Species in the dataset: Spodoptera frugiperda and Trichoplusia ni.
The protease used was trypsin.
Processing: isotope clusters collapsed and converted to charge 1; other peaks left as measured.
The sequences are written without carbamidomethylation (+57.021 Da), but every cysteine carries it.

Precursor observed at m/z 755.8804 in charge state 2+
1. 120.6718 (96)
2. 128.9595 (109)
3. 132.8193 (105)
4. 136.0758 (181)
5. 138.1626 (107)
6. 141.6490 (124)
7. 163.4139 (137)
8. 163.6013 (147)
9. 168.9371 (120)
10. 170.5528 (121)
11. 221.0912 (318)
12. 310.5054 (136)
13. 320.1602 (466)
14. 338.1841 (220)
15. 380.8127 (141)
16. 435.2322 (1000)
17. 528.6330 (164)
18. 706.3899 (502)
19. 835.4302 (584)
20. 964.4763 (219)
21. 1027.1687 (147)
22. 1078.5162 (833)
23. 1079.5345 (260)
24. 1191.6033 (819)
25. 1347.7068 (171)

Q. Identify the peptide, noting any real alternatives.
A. YGVLNEETGIPYR
Confidence: very strong, 99%

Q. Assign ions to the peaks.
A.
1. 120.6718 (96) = unassigned
2. 128.9595 (109) = unassigned
3. 132.8193 (105) = unassigned
4. 136.0758 (181) = immonium Y
5. 138.1626 (107) = unassigned
6. 141.6490 (124) = unassigned
7. 163.4139 (137) = unassigned
8. 163.6013 (147) = unassigned
9. 168.9371 (120) = unassigned
10. 170.5528 (121) = unassigned
11. 221.0912 (318) = b2
12. 310.5054 (136) = unassigned
13. 320.1602 (466) = b3
14. 338.1841 (220) = y2
15. 380.8127 (141) = unassigned
16. 435.2322 (1000) = y3
17. 528.6330 (164) = unassigned
18. 706.3899 (502) = y6
19. 835.4302 (584) = y7
20. 964.4763 (219) = y8
21. 1027.1687 (147) = unassigned
22. 1078.5162 (833) = y9
23. 1079.5345 (260) = unassigned
24. 1191.6033 (819) = y10
25. 1347.7068 (171) = y12

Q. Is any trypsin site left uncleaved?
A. Missed sites: 0.

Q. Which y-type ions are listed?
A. y2, y3, y6, y7, y8, y9, y10 and y12.

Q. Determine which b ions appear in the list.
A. b2 and b3.

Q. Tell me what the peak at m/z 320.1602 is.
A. The ion b3 accounts for m/z 320.1602: the first 3 residues (YGV), charge 1+.